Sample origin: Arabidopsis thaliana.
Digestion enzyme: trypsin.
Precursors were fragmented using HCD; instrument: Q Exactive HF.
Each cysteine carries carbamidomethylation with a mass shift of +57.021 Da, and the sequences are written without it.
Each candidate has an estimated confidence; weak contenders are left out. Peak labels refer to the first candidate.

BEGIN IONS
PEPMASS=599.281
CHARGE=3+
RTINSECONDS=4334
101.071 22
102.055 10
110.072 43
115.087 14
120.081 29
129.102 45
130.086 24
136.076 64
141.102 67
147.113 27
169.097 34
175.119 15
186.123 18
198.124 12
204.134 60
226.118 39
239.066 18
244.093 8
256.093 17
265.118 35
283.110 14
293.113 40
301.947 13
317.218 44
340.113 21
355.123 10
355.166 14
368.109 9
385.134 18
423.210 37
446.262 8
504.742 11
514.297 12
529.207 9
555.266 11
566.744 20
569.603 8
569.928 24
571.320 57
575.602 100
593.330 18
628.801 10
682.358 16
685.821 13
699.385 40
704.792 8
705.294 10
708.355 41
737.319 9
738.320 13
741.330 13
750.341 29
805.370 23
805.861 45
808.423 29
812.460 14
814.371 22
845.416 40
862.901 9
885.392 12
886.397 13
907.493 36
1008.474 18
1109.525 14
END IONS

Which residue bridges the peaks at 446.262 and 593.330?
The spacing comes out at 147.068. That corresponds to phenylalanine (F), residue mass 147.068.

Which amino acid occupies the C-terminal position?
That is lysine (K).

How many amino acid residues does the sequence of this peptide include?
Residue count: 15.

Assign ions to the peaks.
* 147.113 = y1 +K
* 204.134 = y2 +G
* 317.218 = y3 +L
* 446.262 = y4 +E
* 593.330 = y5 +F
* 708.355 = y6 +D
* 845.416 = y7 +H
* 423.210 = y7 2+
* 1008.474 = y8 +Y
* 504.742 = y8 2+
* 1109.525 = y9 +T
* 555.266 = y9 2+
* 628.801 = y10 2+ +F
* 685.821 = y11 2+ +N
* 750.341 = y12 2+ +E
* 814.371 = y13 2+ +Q
* 862.901 = y14 2+ +P
* 575.602 = y14 3+
* 169.097 = b2 +AP
* 129.102 = y1-H2O
* 130.086 = y1-NH3
* 186.123 = y2-H2O
* 741.330 = y12-H2O 2+
* 805.370 = y13-H2O 2+
* 805.861 = y13-NH3 2+
* 141.102 = a2
* 198.124 = internal PQ-CO
* 226.118 = internal PQ
* 244.093 = internal EN
* 265.118 = internal TY
* 529.207 = internal HDFE
* 101.071 = immonium Q
* 102.055 = immonium E
* 110.072 = immonium H
* 120.081 = immonium F
* 136.076 = immonium Y

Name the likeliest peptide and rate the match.
APQENFTYHDFELGK - 99%